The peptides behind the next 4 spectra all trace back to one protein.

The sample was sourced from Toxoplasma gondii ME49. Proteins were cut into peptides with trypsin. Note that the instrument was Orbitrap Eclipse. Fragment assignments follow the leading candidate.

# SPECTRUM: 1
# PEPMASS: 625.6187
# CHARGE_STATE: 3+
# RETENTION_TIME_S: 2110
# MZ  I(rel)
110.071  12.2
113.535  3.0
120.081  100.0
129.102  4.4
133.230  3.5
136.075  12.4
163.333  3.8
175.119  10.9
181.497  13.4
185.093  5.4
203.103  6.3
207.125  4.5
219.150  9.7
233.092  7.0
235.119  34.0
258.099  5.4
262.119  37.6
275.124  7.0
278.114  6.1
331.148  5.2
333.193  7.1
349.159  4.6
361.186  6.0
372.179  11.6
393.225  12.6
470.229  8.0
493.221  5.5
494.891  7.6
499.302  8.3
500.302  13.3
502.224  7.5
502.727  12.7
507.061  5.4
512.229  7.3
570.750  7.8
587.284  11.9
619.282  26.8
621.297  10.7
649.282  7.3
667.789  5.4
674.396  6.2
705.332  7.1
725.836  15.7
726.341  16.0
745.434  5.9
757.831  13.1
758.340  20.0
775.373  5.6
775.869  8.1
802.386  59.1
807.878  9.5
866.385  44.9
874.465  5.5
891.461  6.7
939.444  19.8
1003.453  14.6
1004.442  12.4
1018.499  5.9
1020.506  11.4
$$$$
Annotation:
mz,ion
175.12,y1
393.23,y3
866.39,y7
1003.45,y8
502.22,y8^2
570.75,y9^2
619.28,y10^2
757.83,y12^2
262.12,b3
361.19,b4
705.33,y6-64
802.39,y7-64
939.44,y8-64
493.22,y8-18^2
587.28,y10-64^2
667.79,y11-17^2
725.84,y12-64^2
333.19,a4
207.13,internal-PH-28
235.12,internal-PH
275.12,internal-HH
278.11,internal-YN
349.16,internal-NPH
372.18,internal-PHH
512.23,internal-YNPH
110.07,Imm-H
120.08,Imm-F
136.08,Imm-Y
726.34,y12-64^2 isotope
758.34,y12^2 isotope
Rank 1: GGFVYNPHHPNM(ox)DFAR
P(correct): 0.99
Other candidates: none in contention

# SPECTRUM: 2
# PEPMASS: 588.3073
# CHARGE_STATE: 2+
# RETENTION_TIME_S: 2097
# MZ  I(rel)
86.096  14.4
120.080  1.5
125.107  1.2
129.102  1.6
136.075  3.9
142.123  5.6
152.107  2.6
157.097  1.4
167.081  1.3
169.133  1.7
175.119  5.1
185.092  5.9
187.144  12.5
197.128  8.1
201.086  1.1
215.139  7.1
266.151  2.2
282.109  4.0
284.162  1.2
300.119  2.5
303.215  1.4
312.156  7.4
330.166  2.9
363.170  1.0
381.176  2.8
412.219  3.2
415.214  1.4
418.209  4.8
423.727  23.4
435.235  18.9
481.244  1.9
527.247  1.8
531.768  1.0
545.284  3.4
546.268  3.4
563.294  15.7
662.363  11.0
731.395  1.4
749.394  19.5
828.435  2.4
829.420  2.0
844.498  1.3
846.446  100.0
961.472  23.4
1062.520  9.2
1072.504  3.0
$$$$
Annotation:
mz,ion
175.12,y1
435.24,y3
563.29,y4
662.36,y5
749.39,y6
846.45,y7
423.73,y7^2
961.47,y8
481.24,y8^2
1062.52,y9
531.77,y9^2
215.14,b2
330.17,b3
418.21,y3-17
545.28,y4-18
546.27,y4-17
828.44,y7-18
829.42,y7-17
415.21,y7-17^2
197.13,b2-18
312.16,b3-18
187.14,a2
157.10,internal-PS-28
167.08,internal-PS-18
185.09,internal-PS
266.15,internal-PSV-18
282.11,internal-DPS-18
284.16,internal-PSV
300.12,internal-DPS
412.22,internal-PSVQ
86.10,Imm-L/I
136.08,Imm-Y
Rank 1: LTDPSVQPYR
P(correct): 0.99
Other candidates: none in contention

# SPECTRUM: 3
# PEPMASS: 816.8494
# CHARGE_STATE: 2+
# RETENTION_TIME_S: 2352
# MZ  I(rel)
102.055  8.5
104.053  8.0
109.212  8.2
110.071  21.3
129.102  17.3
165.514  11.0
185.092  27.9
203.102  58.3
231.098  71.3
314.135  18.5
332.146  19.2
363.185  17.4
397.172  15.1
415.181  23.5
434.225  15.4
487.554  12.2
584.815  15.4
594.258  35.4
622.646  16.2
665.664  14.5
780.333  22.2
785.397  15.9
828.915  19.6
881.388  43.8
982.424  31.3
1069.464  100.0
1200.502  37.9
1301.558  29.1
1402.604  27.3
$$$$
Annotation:
mz,ion
363.19,y3
434.23,y4
594.26,y5
780.33,y6
881.39,y7
982.42,y8
1069.46,y9
1200.50,y10
1301.56,y11
1402.60,y12
231.10,b2
332.15,b3
129.10,y1-18
314.14,b3-18
415.18,b4-18
203.10,a2
102.06,Imm-E
104.05,Imm-M
Rank 1: TETTMSTTWC(cam)ASEK
P(correct): 0.99
Other candidates: none in contention

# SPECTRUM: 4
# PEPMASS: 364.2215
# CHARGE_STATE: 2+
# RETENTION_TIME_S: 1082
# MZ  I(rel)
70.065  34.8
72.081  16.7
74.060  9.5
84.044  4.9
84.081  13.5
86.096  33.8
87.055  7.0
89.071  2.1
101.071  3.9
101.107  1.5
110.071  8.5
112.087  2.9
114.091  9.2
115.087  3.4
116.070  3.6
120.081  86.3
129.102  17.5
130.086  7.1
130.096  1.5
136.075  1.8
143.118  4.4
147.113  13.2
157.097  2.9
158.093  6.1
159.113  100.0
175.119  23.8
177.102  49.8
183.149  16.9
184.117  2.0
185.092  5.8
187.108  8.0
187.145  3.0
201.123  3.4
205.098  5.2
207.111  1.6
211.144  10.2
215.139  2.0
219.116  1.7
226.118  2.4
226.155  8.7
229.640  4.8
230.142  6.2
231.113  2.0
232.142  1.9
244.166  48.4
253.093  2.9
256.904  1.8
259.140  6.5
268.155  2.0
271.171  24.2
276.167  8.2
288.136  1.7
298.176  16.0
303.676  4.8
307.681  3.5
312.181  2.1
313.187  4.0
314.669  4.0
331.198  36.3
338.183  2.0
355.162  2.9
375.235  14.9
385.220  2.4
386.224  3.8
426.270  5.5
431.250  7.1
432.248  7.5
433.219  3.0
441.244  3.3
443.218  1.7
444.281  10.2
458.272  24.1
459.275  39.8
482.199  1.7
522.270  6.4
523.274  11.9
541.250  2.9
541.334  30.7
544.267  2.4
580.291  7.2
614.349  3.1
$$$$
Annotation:
mz,ion
147.11,y1
244.17,y2
331.20,y3
444.28,y4
541.33,y5
271.17,y5^2
187.11,b2
129.10,y1-18
130.09,y1-17
226.16,y2-18
313.19,y3-18
426.27,y4-18
159.11,a2
157.10,internal-SP-28
183.15,internal-PL-28
185.09,internal-SP
201.12,internal-LS
211.14,internal-PL
298.18,internal-PLS
70.07,Imm-P
72.08,Imm-V
84.08,Imm-K-17
86.10,Imm-L/I
101.11,Imm-K
Rank 1: SVPLSPK
P(correct): 0.98
Other candidates: none in contention

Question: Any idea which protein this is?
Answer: Inner membrane complex protein 24 (TGME49_258470, A0A125YLP9).

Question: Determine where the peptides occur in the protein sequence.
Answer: SVPLSPK (35-41), TETTMSTTWCASEK (84-97), LTDPSVQPYR (136-145), GGFVYNPHHPNMDFAR (187-202).

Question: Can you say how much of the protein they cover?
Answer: The covered part amounts to 47 of 284 residues (17%).